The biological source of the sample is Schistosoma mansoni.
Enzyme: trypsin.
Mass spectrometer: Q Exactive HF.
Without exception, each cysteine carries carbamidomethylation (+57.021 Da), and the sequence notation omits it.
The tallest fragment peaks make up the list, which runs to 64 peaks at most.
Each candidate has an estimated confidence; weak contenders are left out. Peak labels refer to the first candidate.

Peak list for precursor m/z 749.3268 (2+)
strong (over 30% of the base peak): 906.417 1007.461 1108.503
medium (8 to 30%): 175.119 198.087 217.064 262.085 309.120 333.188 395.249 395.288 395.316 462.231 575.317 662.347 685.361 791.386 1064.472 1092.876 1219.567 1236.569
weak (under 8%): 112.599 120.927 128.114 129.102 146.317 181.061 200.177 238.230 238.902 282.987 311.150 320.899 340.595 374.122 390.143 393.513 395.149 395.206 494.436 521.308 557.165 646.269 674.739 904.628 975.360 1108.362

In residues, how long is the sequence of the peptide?
The peptide has 13 residues.

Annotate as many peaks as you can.
175.119 -> y1 +R | 333.188 -> y3 +AS | 462.231 -> y4 +E | 575.317 -> y5 +L | 662.347 -> y6 +S | 791.386 -> y7 +E | 906.417 -> y8 +D | 1007.461 -> y9 +T | 1108.503 -> y10 +T | 1236.569 -> y11 +Q | 262.085 -> b2 +M[Oxidation]N | 390.143 -> b3 +Q | 198.087 -> b2-CH4SO

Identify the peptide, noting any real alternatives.
1. M[Oxidation]NQTTDESLEASR, probability 99%